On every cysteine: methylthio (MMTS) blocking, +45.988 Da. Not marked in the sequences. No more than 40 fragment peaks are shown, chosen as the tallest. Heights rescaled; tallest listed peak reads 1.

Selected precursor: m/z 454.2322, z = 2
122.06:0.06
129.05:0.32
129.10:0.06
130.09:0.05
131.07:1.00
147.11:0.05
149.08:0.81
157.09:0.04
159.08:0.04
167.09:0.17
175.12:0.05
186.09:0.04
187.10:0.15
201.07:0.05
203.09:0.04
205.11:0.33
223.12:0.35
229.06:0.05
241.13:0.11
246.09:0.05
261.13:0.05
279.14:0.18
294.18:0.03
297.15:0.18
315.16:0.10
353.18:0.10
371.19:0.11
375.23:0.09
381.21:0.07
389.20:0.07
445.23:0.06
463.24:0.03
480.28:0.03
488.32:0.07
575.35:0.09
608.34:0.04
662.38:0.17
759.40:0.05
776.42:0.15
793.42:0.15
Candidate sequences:
1. MNSSILSR, strong
Precursor error: -10.4 ppm | Matched intensity: 15% | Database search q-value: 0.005 | Observed mass: 906.450 Da
Marked peaks:
122.06:0.06 ?
129.05:0.32 ?
129.10:0.06 ?
130.09:0.05 ?
131.07:1.00 ?
147.11:0.05 ?
149.08:0.81 ?
157.09:0.04 ?
159.08:0.04 ?
167.09:0.17 ?
175.12:0.05 y(1)
186.09:0.04 ?
187.10:0.15 ?
201.07:0.05 ?
203.09:0.04 ?
205.11:0.33 ?
223.12:0.35 ?
229.06:0.05 b(2)-NH3
241.13:0.11 ?
246.09:0.05 b(2)
261.13:0.05 ?
279.14:0.18 ?
294.18:0.03 ?
297.15:0.18 ?
315.16:0.10 ?
353.18:0.10 ?
371.19:0.11 ?
375.23:0.09 y(3)
381.21:0.07 ?
389.20:0.07 ?
445.23:0.06 p-H2O++
463.24:0.03 ?
480.28:0.03 ?
488.32:0.07 y(4)
575.35:0.09 y(5)
608.34:0.04 ?
662.38:0.17 y(6)
759.40:0.05 y(7)-NH3
776.42:0.15 y(7)
793.42:0.15 ?
Probably mixed in: LGQQVSFK (2+, m/z 453.75): 147.11: y(1) | 294.18: y(2) | 381.21: y(3) | 480.28: y(4) | 608.34: y(5) | 793.42: y(7)

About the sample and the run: The sample material stems from Marchantia polymorpha. enzyme=trypsin. How were the spectra acquired? On Orbitrap Exploris 480, using HCD.